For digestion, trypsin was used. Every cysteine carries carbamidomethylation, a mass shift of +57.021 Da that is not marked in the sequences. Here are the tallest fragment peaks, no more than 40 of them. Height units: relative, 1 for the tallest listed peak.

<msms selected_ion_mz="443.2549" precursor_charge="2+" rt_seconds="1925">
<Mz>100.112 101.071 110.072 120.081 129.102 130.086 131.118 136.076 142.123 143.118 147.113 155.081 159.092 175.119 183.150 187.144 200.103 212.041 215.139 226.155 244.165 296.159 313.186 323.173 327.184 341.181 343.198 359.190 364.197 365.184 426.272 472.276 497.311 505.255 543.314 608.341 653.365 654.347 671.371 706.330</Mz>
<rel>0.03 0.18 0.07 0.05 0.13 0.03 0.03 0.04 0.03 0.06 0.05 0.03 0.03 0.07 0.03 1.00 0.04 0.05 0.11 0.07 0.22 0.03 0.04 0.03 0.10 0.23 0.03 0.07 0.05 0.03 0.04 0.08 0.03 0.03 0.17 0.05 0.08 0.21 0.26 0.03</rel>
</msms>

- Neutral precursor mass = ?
  884.495 Da, i.e. (m/z − 1.00728) × 2.

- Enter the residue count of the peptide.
  Residue count: 8.

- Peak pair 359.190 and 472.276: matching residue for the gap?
  The observed gap, 113.086, agrees with the residue mass of leucine or isoleucine (L/I), 113.084.

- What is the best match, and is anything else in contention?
  - TLQAIS[Formyl]PK (prob. 90%)

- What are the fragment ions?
  - a2, 187.144
- y6, 671.371
- y3-H2O, 341.181
- y2, 244.165
- y6-NH3, 654.347
- imm. Q, 101.071
- y5, 543.314
- y1-H2O, 129.102
- b2, 215.139
- y6-H2O++, 327.184
- y6-H2O, 653.365
- y4, 472.276
- y3, 359.190
- y2-H2O, 226.155
- y1, 147.113
- int LQA, 313.186
- int QA, 200.103
- int LQAI, 426.272
- y1-NH3, 130.086
- b3, 343.198

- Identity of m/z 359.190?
  mz=359.190; ion=y3; description=the last 3 residues (SPK), charge 1+

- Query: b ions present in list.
  b2 and b3.